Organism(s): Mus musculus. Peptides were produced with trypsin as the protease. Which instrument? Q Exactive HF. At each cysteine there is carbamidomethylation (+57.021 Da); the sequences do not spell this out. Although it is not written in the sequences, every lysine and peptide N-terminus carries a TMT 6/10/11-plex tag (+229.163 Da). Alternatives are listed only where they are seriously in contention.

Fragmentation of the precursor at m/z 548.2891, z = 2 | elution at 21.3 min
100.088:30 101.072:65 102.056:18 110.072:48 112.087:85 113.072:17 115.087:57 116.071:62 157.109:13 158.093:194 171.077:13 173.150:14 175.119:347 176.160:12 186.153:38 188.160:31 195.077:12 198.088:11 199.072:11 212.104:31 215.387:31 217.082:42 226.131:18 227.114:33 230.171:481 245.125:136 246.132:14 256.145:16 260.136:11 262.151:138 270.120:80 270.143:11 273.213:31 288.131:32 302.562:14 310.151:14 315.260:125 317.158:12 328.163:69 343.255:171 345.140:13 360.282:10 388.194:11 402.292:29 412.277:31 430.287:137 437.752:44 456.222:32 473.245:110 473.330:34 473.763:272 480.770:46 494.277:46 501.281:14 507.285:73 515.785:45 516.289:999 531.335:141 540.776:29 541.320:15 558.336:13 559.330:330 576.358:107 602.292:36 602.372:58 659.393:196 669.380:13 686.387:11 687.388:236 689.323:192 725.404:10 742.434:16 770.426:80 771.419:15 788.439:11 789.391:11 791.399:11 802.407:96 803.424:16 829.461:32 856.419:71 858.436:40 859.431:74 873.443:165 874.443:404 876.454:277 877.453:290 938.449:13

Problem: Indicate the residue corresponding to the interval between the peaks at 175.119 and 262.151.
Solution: The distance between the peaks is 87.032, which fits the residue mass of serine (S), 87.032.

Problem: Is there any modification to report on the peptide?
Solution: Yes. Modification entry: oxidation on M5.

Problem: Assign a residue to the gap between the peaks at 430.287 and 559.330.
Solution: The residue matching the gap of 129.043 is glutamate (E), residue mass 129.043.

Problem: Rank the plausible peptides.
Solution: LSEQM[Oxidation]SR (prob. 99%)

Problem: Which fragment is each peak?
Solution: [(175.12, "y(1)"), (262.15, "y(2)"), (343.26, "b(1)"), (430.29, "b(2)"), (559.33, "b(3)"), (687.39, "b(4)"), (157.11, "y(1)-18"), (158.09, "y(1)-17"), (245.13, "y(2)-17"), (473.25, "y(4)-64"), (602.29, "y(5)-64"), (689.32, "y(6)-64"), (412.28, "b(2)-18"), (541.32, "b(3)-18"), (669.38, "b(4)-18"), (770.43, "b(5)-64"), (315.26, "a(1)"), (402.29, "a(2)"), (531.34, "a(3)"), (659.39, "a(4)"), (516.29, "precursor-64(2+)"), (345.14, "internal SEQ"), (101.07, "imm(Q)"), (102.06, "imm(E)"), (112.09, "imm(R-17)"), (230.17, "intact tag")]

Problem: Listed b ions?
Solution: b1, b2, b3 and b4.

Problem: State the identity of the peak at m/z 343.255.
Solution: m/z 343.255 corresponds to b(1), i.e. the first residue (L), charge 1+.

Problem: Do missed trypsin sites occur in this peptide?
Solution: No missed sites.